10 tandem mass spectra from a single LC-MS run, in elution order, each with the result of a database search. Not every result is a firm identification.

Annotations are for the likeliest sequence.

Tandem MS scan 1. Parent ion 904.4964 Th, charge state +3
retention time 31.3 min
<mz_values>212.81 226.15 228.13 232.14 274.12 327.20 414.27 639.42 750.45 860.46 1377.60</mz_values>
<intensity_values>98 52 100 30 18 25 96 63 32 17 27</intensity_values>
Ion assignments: 414.27 [y4+], 639.42 [y6+ +PK], 228.13 [b2+ +VQ], 327.20 [b3+ +V], 750.45 [y7-NH3+], 226.15 [PK internal]
Candidates:
* VQVQIHQQQQTQQQLQQPKPAVK with an M+1 precursor: tentative

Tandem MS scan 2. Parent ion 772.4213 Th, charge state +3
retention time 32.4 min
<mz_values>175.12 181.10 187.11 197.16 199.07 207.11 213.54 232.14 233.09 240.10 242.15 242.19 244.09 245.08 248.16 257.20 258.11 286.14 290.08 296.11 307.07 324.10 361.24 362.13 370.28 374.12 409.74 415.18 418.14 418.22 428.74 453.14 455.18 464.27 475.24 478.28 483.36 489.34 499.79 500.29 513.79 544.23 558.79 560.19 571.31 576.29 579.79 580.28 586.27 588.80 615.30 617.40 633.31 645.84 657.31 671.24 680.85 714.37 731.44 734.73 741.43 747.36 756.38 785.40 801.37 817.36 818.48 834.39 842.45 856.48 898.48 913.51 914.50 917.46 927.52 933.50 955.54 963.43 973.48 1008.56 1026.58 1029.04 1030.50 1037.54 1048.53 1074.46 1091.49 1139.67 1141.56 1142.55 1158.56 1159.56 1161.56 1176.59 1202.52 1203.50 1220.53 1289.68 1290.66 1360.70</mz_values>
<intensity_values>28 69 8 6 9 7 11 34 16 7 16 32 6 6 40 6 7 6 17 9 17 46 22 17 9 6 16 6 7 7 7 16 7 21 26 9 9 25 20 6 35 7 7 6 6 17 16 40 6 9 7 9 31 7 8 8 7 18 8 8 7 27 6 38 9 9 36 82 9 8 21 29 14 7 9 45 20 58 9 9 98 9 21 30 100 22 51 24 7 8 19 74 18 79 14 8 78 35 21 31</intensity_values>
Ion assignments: -
Candidates: no reliable match

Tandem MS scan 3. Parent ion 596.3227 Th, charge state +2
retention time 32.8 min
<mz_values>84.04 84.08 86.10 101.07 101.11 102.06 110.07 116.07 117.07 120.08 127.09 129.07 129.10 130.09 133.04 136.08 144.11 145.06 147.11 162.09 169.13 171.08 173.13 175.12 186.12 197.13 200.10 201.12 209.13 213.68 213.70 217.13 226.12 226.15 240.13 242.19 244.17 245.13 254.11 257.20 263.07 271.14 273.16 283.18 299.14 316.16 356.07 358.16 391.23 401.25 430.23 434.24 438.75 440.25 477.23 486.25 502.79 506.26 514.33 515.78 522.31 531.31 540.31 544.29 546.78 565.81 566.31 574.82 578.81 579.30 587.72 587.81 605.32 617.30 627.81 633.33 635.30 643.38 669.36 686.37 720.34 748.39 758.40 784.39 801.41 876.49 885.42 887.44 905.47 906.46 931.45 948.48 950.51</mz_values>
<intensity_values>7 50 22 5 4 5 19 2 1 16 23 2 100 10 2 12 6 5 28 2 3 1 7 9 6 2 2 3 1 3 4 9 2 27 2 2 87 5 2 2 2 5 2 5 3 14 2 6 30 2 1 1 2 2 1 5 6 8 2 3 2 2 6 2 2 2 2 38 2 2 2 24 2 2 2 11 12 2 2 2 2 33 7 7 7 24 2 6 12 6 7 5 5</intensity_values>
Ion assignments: 147.11 [y1+ +K], 244.17 [y2+ +P], 391.23 [y3+ +F], 506.26 [y4+ +D], 635.30 [y5+ +E], 748.39 [y6+ +L], 876.49 [y7+ +K], 438.75 [y7++], 145.06 [b2+ +SG], 316.16 [b3+ +K(+43.01)], 801.41 [b7+], 948.48 [b8+ +F], 129.10 [y1-H2O+], 130.09 [y1-NH3+], 226.15 [y2-H2O+], 430.23 [y7-NH3++], 515.78 [y8-NH3++], 544.29 [y9-NH3++], 299.14 [b3-NH3+], 540.31 [b5-NH3+], 669.36 [b6-NH3+], 784.39 [b7-NH3+], 931.45 [b8-NH3+], 117.07 [a2+], 587.81 [parent-NH3++], 217.13 [FP-CO internal], 242.19 [KL internal], 245.13 [FP internal], 358.16 [LED internal], 486.25 [KLED internal], 84.04 [Imm-E-H2O], 84.08 [Imm-K-NH3], 86.10 [Imm-L/I], 101.11 [Imm-K], 102.06 [Imm-E], 120.08 [Imm-F]
Candidates:
* SGK(+43.01)KLEDFPK: leaning
* (+43.01)-SGKKLEDFPK: doubtful
Too few site-determining ions to place the modification firmly.

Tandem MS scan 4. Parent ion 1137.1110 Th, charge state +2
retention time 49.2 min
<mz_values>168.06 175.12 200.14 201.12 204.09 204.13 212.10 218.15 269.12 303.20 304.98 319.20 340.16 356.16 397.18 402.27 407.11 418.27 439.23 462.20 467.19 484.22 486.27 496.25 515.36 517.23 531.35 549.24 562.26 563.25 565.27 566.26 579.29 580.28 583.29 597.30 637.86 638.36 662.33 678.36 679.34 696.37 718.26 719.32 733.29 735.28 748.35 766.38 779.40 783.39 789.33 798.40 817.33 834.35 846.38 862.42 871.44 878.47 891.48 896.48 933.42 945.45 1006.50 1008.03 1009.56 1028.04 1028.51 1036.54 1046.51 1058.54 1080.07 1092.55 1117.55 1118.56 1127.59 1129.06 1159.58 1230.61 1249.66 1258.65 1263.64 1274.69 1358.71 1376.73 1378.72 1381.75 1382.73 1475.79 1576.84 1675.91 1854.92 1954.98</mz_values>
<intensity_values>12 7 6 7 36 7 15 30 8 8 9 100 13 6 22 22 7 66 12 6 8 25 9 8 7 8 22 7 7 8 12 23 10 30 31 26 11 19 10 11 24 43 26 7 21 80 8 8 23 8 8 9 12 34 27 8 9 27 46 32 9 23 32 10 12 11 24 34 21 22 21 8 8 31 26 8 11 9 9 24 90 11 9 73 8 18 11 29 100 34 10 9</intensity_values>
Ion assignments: 218.15 [y2+ +AK], 319.20 [y3+ +T], 418.27 [y4+ +V], 531.35 [y5+ +I], 891.48 [y9+], 1006.50 [y10+ +D], 1263.64 [y12+ +KE], 1376.73 [y13+ +I], 1475.79 [y14+ +V], 1576.84 [y15+ +T], 1675.91 [y16+ +V], 1008.03 [y19++ +PNQ], 1036.54 [y20++ +G], 1080.07 [y21++ +S], 201.12 [b2+ +IS], 597.30 [b6+], 696.37 [b7+ +V], 896.48 [b9+ +TV], 1009.56 [b10+ +I], 1381.75 [b13+ +KED], 871.44 [b17++], 1854.92 [b18+ +I], 1028.04 [b20++ +VT], 200.14 [y2-H2O+], 1117.55 [y11-H2O+], 1358.71 [y13-H2O+], 579.29 [b6-H2O+], 580.28 [b6-NH3+], 678.36 [b7-H2O+], 679.34 [b7-NH3+], 779.40 [b8-H2O+], 878.47 [b9-H2O+], 1249.66 [b12-NH3+], 798.40 [b16-NH3++], 862.42 [b17-H2O++], 1127.59 [parent-H2O++], 212.10 [PN internal], 269.12 [GPN internal], 340.16 [PNQ internal], 356.16 [SGPN internal], 397.18 [GPNQ internal], 439.23 [PNQV internal], 1118.56 [y11-H2O+ M+1]
Candidates:
* ISGPNQVTVIKEDGSSEIVTAK with an M+1 precursor: confident
Elemental formula: C97H166N26O36
Monoisotopic mass: 2271.1958 Da
Protein: Dihydrolipoyl dehydrogenase (DPMN_117738, A0A9D4GJK4)
Residues: 154-175

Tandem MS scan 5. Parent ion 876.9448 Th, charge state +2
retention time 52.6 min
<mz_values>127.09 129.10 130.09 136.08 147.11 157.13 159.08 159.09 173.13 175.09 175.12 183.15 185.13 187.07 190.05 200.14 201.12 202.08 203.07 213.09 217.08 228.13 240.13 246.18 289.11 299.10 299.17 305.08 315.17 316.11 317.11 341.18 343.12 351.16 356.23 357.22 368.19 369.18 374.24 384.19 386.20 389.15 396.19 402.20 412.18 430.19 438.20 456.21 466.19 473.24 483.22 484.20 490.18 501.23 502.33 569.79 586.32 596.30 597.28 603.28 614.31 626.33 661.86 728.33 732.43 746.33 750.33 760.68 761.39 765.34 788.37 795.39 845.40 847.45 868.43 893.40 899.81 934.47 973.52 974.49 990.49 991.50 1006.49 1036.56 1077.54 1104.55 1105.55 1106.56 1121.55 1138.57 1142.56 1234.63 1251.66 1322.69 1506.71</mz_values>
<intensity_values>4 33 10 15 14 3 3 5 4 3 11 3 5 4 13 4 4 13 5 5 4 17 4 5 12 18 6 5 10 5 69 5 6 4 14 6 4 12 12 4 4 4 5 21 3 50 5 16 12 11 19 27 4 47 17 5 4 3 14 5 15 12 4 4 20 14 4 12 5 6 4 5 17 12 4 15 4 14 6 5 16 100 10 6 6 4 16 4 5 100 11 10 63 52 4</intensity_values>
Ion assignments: 147.11 [y1+ +K], 246.18 [y2+ +V], 374.24 [y3+ +Q], 502.33 [y4+ +K], 732.43 [y6+ +TE], 847.45 [y7+ +D], 934.47 [y8+ +S], 991.50 [y9+ +G], 1138.57 [y10+ +F], 569.79 [y10++], 1251.66 [y11+ +L], 626.33 [y11++], 1322.69 [y12+ +A], 661.86 [y12++], 203.07 [b2+ +DS], 317.11 [b3+ +N], 430.19 [b4+ +L], 501.23 [b5+ +A], 614.31 [b6+ +L], 761.39 [b7+ +F], 1506.71 [b14+], 129.10 [y1-H2O+], 130.09 [y1-NH3+], 356.23 [y3-H2O+], 357.22 [y3-NH3+], 974.49 [y9-NH3+], 1121.55 [y10-NH3+], 1234.63 [y11-NH3+], 299.10 [b3-H2O+], 412.18 [b4-H2O+], 483.22 [b5-H2O+], 484.20 [b5-NH3+], 596.30 [b6-H2O+], 597.28 [b6-NH3+], 289.11 [a3+], 402.20 [a4+], 473.24 [a5+], 586.32 [a6+], 157.13 [LA-CO internal], 185.13 [LA internal], 200.14 [NL-CO internal], 202.08 [SN internal], 217.08 [DT internal], 228.13 [NL internal], 299.17 [NLA internal], 315.17 [SNL internal], 368.19 [EKQ-H2O internal], 386.20 [EKQ internal]
Candidates:
* DSNLALFGSDTEKQVK with an M+1 precursor: confident
Elemental formula: C75H122N20O28
Monoisotopic mass: 1750.8737 Da

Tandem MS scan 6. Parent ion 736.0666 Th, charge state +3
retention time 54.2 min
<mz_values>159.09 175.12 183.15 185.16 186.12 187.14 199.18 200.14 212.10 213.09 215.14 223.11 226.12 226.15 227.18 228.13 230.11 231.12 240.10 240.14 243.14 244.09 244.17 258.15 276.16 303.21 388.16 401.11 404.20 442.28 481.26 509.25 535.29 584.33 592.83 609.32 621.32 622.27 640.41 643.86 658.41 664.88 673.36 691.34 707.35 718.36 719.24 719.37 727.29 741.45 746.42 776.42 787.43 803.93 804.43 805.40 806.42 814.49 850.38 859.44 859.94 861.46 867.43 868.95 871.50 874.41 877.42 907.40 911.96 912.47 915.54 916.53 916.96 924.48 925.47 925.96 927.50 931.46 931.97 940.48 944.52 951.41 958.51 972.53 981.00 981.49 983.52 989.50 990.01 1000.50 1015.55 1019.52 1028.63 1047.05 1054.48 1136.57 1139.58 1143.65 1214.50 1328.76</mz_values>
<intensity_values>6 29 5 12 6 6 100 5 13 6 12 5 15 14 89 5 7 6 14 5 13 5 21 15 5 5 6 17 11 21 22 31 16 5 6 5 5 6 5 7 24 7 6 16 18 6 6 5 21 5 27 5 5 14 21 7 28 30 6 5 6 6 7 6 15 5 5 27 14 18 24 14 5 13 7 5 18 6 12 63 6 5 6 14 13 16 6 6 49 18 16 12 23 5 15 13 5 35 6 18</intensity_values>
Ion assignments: 303.21 [y2+ +RK], 658.41 [y5+ +QNL], 814.49 [y7+ +GV], 915.54 [y8+ +T], 1028.63 [y9+ +L], 1143.65 [y10+ +D], 1328.76 [y12+ +GK], 664.88 [y12++], 746.42 [y13++ +Y], 803.93 [y14++ +D], 911.96 [y16++ +SE], 940.48 [y17++ +G], 990.01 [y18++ +V], 227.18 [b2+ +LL], 877.42 [b8+], 200.14 [y3-NH3++], 859.44 [y15-H2O++], 859.94 [y15-NH3++], 931.46 [y17-H2O++], 931.97 [y17-NH3++], 981.00 [y18-H2O++], 981.49 [y18-NH3++], 199.18 [a2+], 186.12 [GK internal], 187.14 [LT-CO internal], 215.14 [LT internal], 228.13 [VQ internal], 240.14 [TGV-H2O internal], 258.15 [TGV internal], 804.43 [y14++ M+1]
Candidates:
* LLVGSEDYGKDLTGVQNLRK with an M+1 precursor: confident
Elemental formula: C96H161N27O32
Monoisotopic mass: 2204.1801 Da

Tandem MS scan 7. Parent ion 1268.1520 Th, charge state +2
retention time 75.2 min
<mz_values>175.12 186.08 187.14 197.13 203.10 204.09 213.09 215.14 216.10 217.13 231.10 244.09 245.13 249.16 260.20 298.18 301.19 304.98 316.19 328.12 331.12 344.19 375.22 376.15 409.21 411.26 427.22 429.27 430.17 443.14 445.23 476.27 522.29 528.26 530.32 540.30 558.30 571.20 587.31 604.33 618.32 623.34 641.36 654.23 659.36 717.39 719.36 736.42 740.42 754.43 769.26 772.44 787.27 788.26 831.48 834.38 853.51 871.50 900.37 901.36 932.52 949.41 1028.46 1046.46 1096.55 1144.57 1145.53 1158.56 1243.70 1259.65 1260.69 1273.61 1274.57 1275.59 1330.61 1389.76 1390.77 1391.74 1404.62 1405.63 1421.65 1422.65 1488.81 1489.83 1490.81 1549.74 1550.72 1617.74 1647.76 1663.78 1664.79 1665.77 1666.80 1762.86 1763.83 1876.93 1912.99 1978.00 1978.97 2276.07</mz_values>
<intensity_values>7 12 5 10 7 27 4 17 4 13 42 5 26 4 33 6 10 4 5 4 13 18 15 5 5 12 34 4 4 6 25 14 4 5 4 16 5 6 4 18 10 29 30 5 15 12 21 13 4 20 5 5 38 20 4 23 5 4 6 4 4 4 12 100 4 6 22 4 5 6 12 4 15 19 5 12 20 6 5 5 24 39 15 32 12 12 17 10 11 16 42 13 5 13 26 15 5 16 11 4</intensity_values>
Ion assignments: 260.20 [y2+ +IK], 375.22 [y3+ +D], 476.27 [y4+ +T], 604.33 [y5+ +Q], 719.36 [y6+ +D], 834.38 [y7+ +D], 949.41 [y8+ +D], 1046.46 [y9+ +P], 1145.53 [y10+ +V], 1274.57 [y11+ +E], 1421.65 [y12+ +F], 1549.74 [y13+ +K], 1664.79 [y14+ +N(+0.98)], 1763.83 [y15+ +V], 1876.93 [y16+ +L], 1978.00 [y17+ +T], 1096.55 [y19++ +TL], 231.10 [b2+ +TE], 344.19 [b3+ +I], 445.23 [b4+ +T], 558.30 [b5+ +L], 659.36 [b6+ +T], 772.44 [b7+ +L], 871.50 [b8+ +V], 1390.77 [b12+], 1489.83 [b13+ +V], 2276.07 [b20+], 587.31 [y5-NH3+], 1028.46 [y9-H2O+], 1404.62 [y12-NH3+], 1647.76 [y14-NH3+], 1144.57 [y20-NH3++], 213.09 [b2-H2O+], 427.22 [b4-H2O+], 540.30 [b5-H2O+], 641.36 [b6-H2O+], 754.43 [b7-H2O+], 853.51 [b8-H2O+], 1243.70 [b11-H2O+], 736.42 [b13-H2O++], 203.10 [a2+], 316.19 [a3+], 530.32 [a5+], 1259.65 [parent-NH3++], 187.14 [IT-CO internal], 197.13 [VP internal], 215.14 [IT internal], 216.10 [DQ-CO internal], 244.09 [DQ internal], 328.12 [PDD internal], 429.27 [ITLT internal], 443.14 [PDDD internal], 571.20 [PDDDQ internal], 1275.59 [y11+ M+1], 1405.63 [y12-NH3+ M+1], 1422.65 [y12+ M+1]
Candidates:
* TEITLTLVN(+0.98)KFEVPDDDQTDIK: fairly confident
Elemental formula: C111H179N25O42
Monoisotopic mass: 2534.2639 Da
Protein: Ras GTPase-activating-like protein IQGAP1 (DPMN_106592, A0A9D4K591)
Residues: 1484-1505

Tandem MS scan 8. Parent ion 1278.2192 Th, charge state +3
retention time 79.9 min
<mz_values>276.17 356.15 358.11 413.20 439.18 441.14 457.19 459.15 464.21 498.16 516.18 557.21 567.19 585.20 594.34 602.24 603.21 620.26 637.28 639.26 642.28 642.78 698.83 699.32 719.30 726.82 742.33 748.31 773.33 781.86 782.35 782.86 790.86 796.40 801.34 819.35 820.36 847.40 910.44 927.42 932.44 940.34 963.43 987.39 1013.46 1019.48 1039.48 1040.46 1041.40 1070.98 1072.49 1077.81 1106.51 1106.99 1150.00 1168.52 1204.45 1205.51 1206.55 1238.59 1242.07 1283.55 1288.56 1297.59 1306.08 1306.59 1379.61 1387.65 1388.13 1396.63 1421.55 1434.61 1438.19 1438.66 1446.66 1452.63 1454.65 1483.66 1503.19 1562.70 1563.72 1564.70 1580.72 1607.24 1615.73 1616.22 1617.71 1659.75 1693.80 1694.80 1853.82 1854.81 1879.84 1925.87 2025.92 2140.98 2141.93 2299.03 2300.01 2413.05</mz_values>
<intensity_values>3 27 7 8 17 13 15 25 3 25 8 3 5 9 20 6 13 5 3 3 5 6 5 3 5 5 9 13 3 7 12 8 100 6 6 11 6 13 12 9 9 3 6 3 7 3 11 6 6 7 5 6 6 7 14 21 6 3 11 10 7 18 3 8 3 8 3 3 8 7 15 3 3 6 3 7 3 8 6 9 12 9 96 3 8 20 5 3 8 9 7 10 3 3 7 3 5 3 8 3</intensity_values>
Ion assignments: 594.34 [y4+], 796.40 [y6+ +SD], 910.44 [y7+ +N], 1039.48 [y8+ +E], 1168.52 [y9+ +E], 1283.55 [y10+ +D], 642.28 [y10++], 1396.63 [y11+ +L], 698.83 [y11++], 1483.66 [y12+ +S], 742.33 [y12++], 1580.72 [y13+ +P], 790.86 [y13++], 1693.80 [y14+ +I], 847.40 [y14++], 1853.82 [y15+ +C(+57.02)], 927.42 [y15++], 2025.92 [y17+ +TA], 1013.46 [y17++], 1070.98 [y18++ +D], 1106.51 [y19++ +A], 2299.03 [y20+ +S], 1150.00 [y20++], 1206.55 [y21++ +L], 1242.07 [y22++ +A], 1615.73 [y28++], 358.11 [b3+ +C(+39.99)VD], 459.15 [b4+ +T], 516.18 [b5+ +G], 603.21 [b6+ +S], 1421.55 [b13+], 1379.61 [y11-NH3+], 1562.70 [y13-H2O+], 781.86 [y13-H2O++], 782.35 [y13-NH3++], 1297.59 [y23-NH3++], 441.14 [b4-H2O+], 498.16 [b5-H2O+], 585.20 [b6-H2O+], 940.34 [b9-H2O+], 1204.45 [b11-H2O+], 356.15 [PEE internal], 413.20 [PSLD internal], 457.19 [PEET internal], 464.21 [TYQA internal], 620.26 [PEETY internal], 748.31 [PEETYQ internal], 642.78 [y10++ M+1], 1563.72 [y13-H2O+ M+1], 1616.22 [y28++ M+1], 1694.80 [y14+ M+1], 1854.81 [y15+ M+1]
Candidates:
* C(+39.99)VDTGSPEETYQALSADTAC(+57.02)IPSLDEENSDRYQK: leaning

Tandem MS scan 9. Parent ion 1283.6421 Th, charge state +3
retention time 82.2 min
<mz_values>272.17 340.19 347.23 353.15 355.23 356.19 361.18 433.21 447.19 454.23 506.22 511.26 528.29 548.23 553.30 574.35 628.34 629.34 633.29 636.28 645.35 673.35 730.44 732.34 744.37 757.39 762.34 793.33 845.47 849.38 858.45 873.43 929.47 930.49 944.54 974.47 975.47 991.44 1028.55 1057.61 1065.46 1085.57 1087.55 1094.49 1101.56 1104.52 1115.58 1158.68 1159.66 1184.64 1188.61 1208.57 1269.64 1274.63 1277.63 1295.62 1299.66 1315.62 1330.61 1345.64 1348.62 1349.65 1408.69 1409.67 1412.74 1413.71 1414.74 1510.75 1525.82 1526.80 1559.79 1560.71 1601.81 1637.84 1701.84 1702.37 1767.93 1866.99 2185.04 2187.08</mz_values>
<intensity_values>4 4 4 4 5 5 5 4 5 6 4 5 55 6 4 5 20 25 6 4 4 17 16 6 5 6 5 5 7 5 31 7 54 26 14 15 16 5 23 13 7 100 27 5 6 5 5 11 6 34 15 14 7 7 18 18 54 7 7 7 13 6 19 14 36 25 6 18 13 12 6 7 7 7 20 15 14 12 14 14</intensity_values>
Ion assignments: 528.29 [y5+], 629.34 [y6+ +T], 757.39 [y7+ +Q], 858.45 [y8+ +T], 929.47 [y9+ +A], 1028.55 [y10+ +V], 1085.57 [y11+ +G], 1184.64 [y12+ +V], 1299.66 [y13+ +D], 1412.74 [y14+ +L], 1525.82 [y15+ +L], 1767.93 [y17+ +NQ], 1866.99 [y18+ +V], 673.35 [b7+], 744.37 [b8+ +A], 873.43 [b9+ +E], 974.47 [b10+ +T], 1087.55 [b11+ +L], 1188.61 [b12+ +T], 1348.62 [b13+ +C(+57.02)], 1560.71 [b15+ +PD], 1274.63 [b24++], 511.26 [y5-NH3+], 356.19 [b4-H2O+], 1330.61 [b13-H2O+], 355.23 [QLL internal], 633.29 [PDSAYV internal], 975.47 [b10+ M+1]
Candidates:
* TSGKDAIAETLTC(+57.02)PDSAYVVNQLLDVGVATQTPGAQR with an M+2 precursor: confident
Elemental formula: C163H268N46O59S
Monoisotopic mass: 3845.9105 Da
Protein: Vitellogenin domain-containing protein (DPMN_026668, A0A9D4LTV2)
Residues: 332-368

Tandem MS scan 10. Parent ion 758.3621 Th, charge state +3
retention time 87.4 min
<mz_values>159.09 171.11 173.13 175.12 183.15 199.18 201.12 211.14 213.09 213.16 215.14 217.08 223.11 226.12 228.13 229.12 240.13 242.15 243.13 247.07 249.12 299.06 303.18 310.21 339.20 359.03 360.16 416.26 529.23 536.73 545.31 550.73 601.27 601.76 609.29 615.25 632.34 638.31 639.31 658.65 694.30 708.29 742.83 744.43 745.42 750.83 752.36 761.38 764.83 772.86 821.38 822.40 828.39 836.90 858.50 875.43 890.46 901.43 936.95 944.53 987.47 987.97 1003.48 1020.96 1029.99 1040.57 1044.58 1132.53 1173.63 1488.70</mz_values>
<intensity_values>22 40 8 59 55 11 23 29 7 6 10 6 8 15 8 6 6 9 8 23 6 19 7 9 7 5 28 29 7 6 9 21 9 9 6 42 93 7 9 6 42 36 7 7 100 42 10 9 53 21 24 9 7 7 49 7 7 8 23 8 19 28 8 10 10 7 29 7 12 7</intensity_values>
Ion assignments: 175.12 [y1+ +R], 303.18 [y2+ +Q], 416.26 [y3+ +L], 545.31 [y4+ +E], 632.34 [y5+ +S], 745.42 [y6+ +L], 858.50 [y7+ +L], 1044.58 [y8+ +W], 1173.63 [y9+ +E], 772.86 [y12++ +GFE(+37.95)], 836.90 [y13++ +K], 936.95 [y15++ +AE], 987.47 [y16++ +T], 658.65 [y16+++], 171.11 [b2+ +GL], 550.73 [b10++], 615.25 [b11++ +E], 708.29 [b12++ +W], 764.83 [b13++ +L], 821.38 [b14++ +L], 828.39 [y13-NH3++], 752.36 [parent-H2O+++], 173.13 [LS-CO internal], 201.12 [LS internal], 215.14 [LE-CO internal], 217.08 [SE internal], 242.15 [LQ internal], 243.13 [LE internal], 159.09 [Imm-W], 987.97 [y16++ M+1]
Candidates:
* GLETAEKGFEEWLLSELQR with a calcium ion in place of two protons (+37.947 Da); the site is not settled: fairly confident
Protein: F-actin cross-linking protein (DPMN_090261, A0A9D4KXE1)
Residues: 369-387

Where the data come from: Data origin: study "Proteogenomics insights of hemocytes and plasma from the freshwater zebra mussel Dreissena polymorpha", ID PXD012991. The sample was prepared from Dreissena polymorpha. The digestion used trypsin. These spectra were measured on Q Exactive.